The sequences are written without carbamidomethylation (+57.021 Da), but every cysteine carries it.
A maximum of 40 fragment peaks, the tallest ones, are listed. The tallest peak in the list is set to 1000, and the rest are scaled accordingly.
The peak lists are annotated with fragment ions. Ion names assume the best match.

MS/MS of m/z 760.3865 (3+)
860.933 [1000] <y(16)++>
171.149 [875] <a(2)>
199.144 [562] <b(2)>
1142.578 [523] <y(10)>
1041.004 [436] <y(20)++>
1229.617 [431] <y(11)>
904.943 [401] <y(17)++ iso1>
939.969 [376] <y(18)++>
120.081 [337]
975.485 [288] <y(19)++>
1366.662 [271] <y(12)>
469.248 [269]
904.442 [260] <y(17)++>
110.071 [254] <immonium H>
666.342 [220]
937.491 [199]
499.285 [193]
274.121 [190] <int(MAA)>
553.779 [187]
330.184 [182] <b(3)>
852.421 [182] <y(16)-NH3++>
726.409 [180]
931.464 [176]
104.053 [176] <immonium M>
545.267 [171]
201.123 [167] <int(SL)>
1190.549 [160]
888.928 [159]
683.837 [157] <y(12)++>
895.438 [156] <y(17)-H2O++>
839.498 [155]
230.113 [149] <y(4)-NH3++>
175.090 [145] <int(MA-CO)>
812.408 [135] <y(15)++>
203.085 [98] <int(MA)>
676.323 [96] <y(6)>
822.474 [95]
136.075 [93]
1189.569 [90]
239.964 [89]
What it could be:
- VVMAASPGSLHSPQQLAEEATR - very likely, 90%
Mods: none
Theoretical neutral mass: 2278.1376 Da
Precursor mass error: +0.0 ppm
Share of listed intensity explained: 73%
Cleavages seen: 10 of 21
Protein match: cAMP-responsive element modulator (CREM, Q03060)
Precursor neutral mass: 2278.138 Da

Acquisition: Sample: Homo sapiens. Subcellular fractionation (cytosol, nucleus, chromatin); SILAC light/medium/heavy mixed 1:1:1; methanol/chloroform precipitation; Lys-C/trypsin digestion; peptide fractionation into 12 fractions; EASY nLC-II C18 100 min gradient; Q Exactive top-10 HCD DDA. Sample details: material: cultured cells; method: SILAC triplex (light, medium, heavy), Q Exactive HCD DDA; mixed cell types: embryonic stem cells, embryonic stem cell-derived MSC, bone marrow-derived MSC; extract: chromatin-bound protein fraction; fraction: 5. Spectra were acquired by HCD fragmentation.